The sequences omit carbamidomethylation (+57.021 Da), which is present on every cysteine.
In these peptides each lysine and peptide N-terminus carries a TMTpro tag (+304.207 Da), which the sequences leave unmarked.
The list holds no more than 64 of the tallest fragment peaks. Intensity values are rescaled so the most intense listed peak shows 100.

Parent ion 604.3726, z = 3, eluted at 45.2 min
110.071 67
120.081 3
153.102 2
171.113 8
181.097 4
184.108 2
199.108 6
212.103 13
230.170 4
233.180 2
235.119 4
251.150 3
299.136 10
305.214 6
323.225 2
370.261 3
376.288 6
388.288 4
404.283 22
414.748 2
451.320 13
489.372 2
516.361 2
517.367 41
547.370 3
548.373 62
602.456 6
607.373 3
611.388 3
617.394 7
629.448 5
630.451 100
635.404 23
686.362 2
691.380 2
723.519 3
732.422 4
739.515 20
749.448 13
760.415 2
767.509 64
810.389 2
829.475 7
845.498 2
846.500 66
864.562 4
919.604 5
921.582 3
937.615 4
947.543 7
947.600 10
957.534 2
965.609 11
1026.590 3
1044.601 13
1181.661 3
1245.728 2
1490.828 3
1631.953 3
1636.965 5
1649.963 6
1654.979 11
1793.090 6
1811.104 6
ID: VILHPTPNSPK (confidence 99%)
Formula: C71[13C]14H141N17[15N]4O21; Precursor error: -0.1 ppm; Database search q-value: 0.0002; From protein: Calcium-dependent secretion activator 1 (Cadps, Q62717); Organism: Rattus norvegicus; Precursor neutral mass: 1810.096 Da; Order not shown by the fragments: none
Fragment assignments:
mz,ion
451.32,y1
548.37,y2
635.40,y3
749.45,y4
846.50,y5
947.54,y6
1044.60,y7
1181.66,y8
404.28,b1
517.37,b2
630.45,b3
767.51,b4
864.56,b5
965.61,b6
617.39,y3-H2O
732.42,y4-NH3
829.48,y5-NH3
414.75,y5-H2O++
1026.59,y7-H2O
947.60,b6-H2O
1245.73,b9-H2O
376.29,a1
489.37,a2
602.46,a3
739.52,a4
937.62,a6
1811.10,p
171.11,internal PT-CO
181.10,internal PT-H2O
184.11,internal PN-CO
199.11,internal PT
212.10,internal PN
235.12,internal HP
251.15,internal LH
299.14,internal PNS
110.07,imm. H
305.21,intact tag

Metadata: Organism(s): Rattus norvegicus. Conditions of this sample: material: hippocampus; time: young adult (8 weeks old at start); tmt mix: ethanol gavage and water gavage rats; fraction: 16. The protein sample was treated with trypsin for digestion. For these measurements the instrument was Q Exactive HF.